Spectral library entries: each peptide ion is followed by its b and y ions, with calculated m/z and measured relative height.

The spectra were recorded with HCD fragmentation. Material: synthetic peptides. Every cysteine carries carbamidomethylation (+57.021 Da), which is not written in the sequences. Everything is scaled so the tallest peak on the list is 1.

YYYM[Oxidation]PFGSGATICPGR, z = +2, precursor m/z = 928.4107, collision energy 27
- 1219.589 (1.00) = y12+
- 490.197 (0.26) = b3+
- 327.134 (0.19) = b2+
- 610.298 (0.19) = y12++
- 975.468 (0.17) = y10+
- 637.233 (0.15) = b4+
- 489.224 (0.12) = y4+
- 329.193 (0.11) = y3+
- 683.816 (0.10) = y13++
- 831.414 (0.10) = y8+
- 918.446 (0.07) = y9+
- 1366.624 (0.06) = y13+
- 1122.536 (0.06) = y11+
- 703.356 (0.05) = y6+
- 765.347 (0.04) = y14++
- 1529.688 (0.03) = y14+
- 774.393 (0.03) = y7+
- 602.308 (0.03) = y5+
- 1367.598 (0.02) = b12+
- 881.354 (0.01) = b6+
- 175.119 (0.01) = y1+
- 1025.407 (0.01) = b8+
- 938.375 (0.01) = b7+
- 1153.466 (0.01) = b10+
- 561.772 (0.01) = y11++
- 846.879 (0.01) = y15++
- 734.285 (0.01) = b5+
- 1527.628 (0.01) = b13+
- 1082.429 (0.01) = b9+
- 1254.514 (0.01) = b11+

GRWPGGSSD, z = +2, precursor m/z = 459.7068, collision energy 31
- 221.077 (1.00) = y2+
- 611.305 (0.81) = b6+
- 698.337 (0.80) = b7+
- 134.045 (0.62) = y1+
- 214.130 (0.42) = b2+
- 554.283 (0.34) = b5+
- 400.209 (0.34) = b3+
- 785.369 (0.25) = b8+
- 519.205 (0.22) = y6+
- 349.672 (0.11) = b7++
- 306.156 (0.07) = b6++
- 393.188 (0.06) = b8++
- 497.262 (0.05) = b4+
- 422.152 (0.04) = y5+
- 308.109 (0.04) = y3+
- 705.284 (0.04) = y7+
- 277.645 (0.01) = b5++
- 365.130 (0.01) = y4+

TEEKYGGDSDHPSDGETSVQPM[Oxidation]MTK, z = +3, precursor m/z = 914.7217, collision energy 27
- 1127.965 (1.00) = y21++
- 623.289 (0.77) = y5+
- 1046.433 (0.72) = y20++
- 762.339 (0.67) = y14++
- 1219.486 (0.45) = b11+
- 1060.438 (0.45) = b20++
- 651.298 (0.37) = b5+
- 759.803 (0.35) = b14++
- 610.247 (0.35) = b11++
- 231.098 (0.34) = b2+
- 360.140 (0.27) = b3+
- 1523.672 (0.25) = y14+
- 1082.427 (0.22) = b10+
- 931.898 (0.20) = y17++
- 1224.560 (0.20) = y11+
- 996.409 (0.17) = b19++
- 751.348 (0.17) = y6+
- 903.358 (0.17) = b17++
- 830.869 (0.16) = y15++
- 850.416 (0.16) = y7+
- 702.289 (0.16) = b13++
- 488.235 (0.15) = b4+
- 852.835 (0.14) = b16++
- 880.368 (0.12) = b8+
- 937.448 (0.12) = y8+
- 1256.534 (0.10) = y23++
- 1192.012 (0.10) = y22++
- 1038.496 (0.10) = y9+
- 946.874 (0.08) = b18++
- 708.320 (0.08) = b6+

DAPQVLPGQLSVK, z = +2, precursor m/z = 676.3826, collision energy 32
- 728.430 (1.00) = y7+
- 841.514 (0.47) = y8+
- 583.351 (0.44) = y11++
- 940.583 (0.36) = y9+
- 147.113 (0.24) = y1+
- 187.071 (0.21) = b2+
- 511.251 (0.12) = b5+
- 412.183 (0.10) = b4+
- 778.409 (0.10) = b8+
- 1068.641 (0.06) = y10+
- 631.377 (0.06) = y6+
- 333.213 (0.05) = y3+
- 446.297 (0.03) = y4+
- 246.181 (0.03) = y2+

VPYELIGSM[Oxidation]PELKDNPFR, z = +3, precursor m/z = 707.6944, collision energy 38
- 533.283 (1.00) = y4+
- 1115.584 (0.87) = y9+
- 558.296 (0.42) = y9++
- 648.310 (0.41) = y5+
- 776.405 (0.40) = y6+
- 889.489 (0.35) = y7+
- 197.128 (0.33) = b2+
- 419.240 (0.31) = y3+
- 175.119 (0.31) = y1+
- 489.234 (0.14) = b4+
- 703.840 (0.10) = y12++
- 1018.532 (0.10) = y8+
- 360.192 (0.08) = b3+
- 760.382 (0.08) = y13++
- 602.318 (0.07) = b5+
- 631.814 (0.05) = y10++
- 1406.673 (0.05) = y12+
- 445.248 (0.04) = y7++
- 388.706 (0.04) = y6++
- 715.403 (0.03) = b6+
- 322.187 (0.03) = y2+
- 675.330 (0.03) = y11++
- 881.446 (0.02) = y15++
- 772.424 (0.02) = b7+
- 816.924 (0.02) = y14++
- 1262.620 (0.02) = y10+
- 509.769 (0.01) = y8++
- 1349.652 (0.01) = y11+
- 1006.491 (0.01) = b9+

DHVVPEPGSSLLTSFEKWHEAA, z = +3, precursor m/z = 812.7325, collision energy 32
- 352.162 (1.00) = b3+
- 253.093 (0.83) = b2+
- 451.230 (0.36) = b4+
- 880.436 (0.32) = y16++
- 993.484 (0.16) = y18++
- 677.325 (0.12) = b6+
- 427.194 (0.12) = y4+
- 1205.559 (0.08) = y10+
- 1104.511 (0.07) = y9+
- 741.368 (0.06) = y6+
- 613.273 (0.06) = y5+
- 1043.018 (0.06) = y19++
- 1005.464 (0.05) = b10+
- 870.410 (0.04) = y7+
- 1017.479 (0.04) = y8+
- 1118.548 (0.03) = b11+
- 1318.643 (0.03) = y11+
- 416.203 (0.03) = b8++
- 548.283 (0.03) = b5+
- 509.243 (0.02) = y8++
- 831.400 (0.02) = b8+
- 603.283 (0.02) = y10++
- 552.759 (0.02) = y9++
- 459.719 (0.02) = b9++
- 831.910 (0.02) = y15++
- 161.092 (0.01) = y2+
- 716.367 (0.01) = y12++

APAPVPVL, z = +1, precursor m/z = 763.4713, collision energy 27
- 436.255 (1.00) = b5+
- 328.223 (0.86) = y3+
- 524.344 (0.43) = y5+
- 632.377 (0.16) = b7+
- 337.187 (0.13) = b4+
- 240.134 (0.09) = b3+
- 595.381 (0.08) = y6+
- 169.097 (0.08) = b2+
- 692.434 (0.06) = y7+
- 533.308 (0.03) = b6+
- 427.292 (0.02) = y4+
- 231.170 (0.01) = y2+

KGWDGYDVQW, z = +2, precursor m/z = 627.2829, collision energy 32
- 822.342 (1.00) = b7+
- 205.097 (0.94) = y1+
- 921.410 (0.62) = b8+
- 1049.469 (0.28) = b9+
- 487.230 (0.24) = b4+
- 707.315 (0.21) = b6+
- 333.156 (0.11) = y2+

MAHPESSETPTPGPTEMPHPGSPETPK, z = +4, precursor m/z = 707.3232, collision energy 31
- 829.896 (1.00) = y16++
- 553.600 (0.60) = y16+++
- 812.415 (0.42) = y8+
- 781.369 (0.41) = y15++
- 970.393 (0.38) = b9+
- 244.166 (0.35) = y2+
- 1046.526 (0.31) = y10+
- 869.346 (0.29) = b8+
- 752.859 (0.23) = y14++
- 340.144 (0.22) = b3+
- 406.711 (0.21) = y8++
- 502.242 (0.16) = y14+++
- 147.113 (0.08) = y1+
- 1168.494 (0.08) = b11+
- 571.309 (0.06) = y5+
- 485.700 (0.05) = b9++

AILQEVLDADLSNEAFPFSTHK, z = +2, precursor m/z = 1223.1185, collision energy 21
- 716.373 (1.00) = y6+
- 654.382 (0.27) = b6+
- 1377.680 (0.22) = y12+
- 1729.864 (0.22) = b16+
- 1563.744 (0.22) = y14+
- 882.493 (0.20) = b8+
- 1264.596 (0.19) = y11+
- 863.441 (0.18) = y7+
- 1068.557 (0.17) = b10+
- 1492.707 (0.16) = y13+
- 1678.771 (0.15) = y15+
- 1791.855 (0.14) = y16+
- 767.466 (0.14) = b7+
- 953.530 (0.13) = b9+
- 1177.564 (0.13) = y10+
- 555.314 (0.12) = b5+
- 1181.641 (0.12) = b11+
- 1131.058 (0.11) = y20++
- 1582.796 (0.10) = b15+
- 934.478 (0.10) = y8+
- 472.251 (0.09) = y4+
- 1074.516 (0.08) = y19++
- 1268.673 (0.07) = b12+
- 1511.759 (0.06) = b14+
- 385.219 (0.06) = y3+
- 284.172 (0.06) = y2+
- 1063.521 (0.05) = y9+
- 1010.487 (0.05) = y18++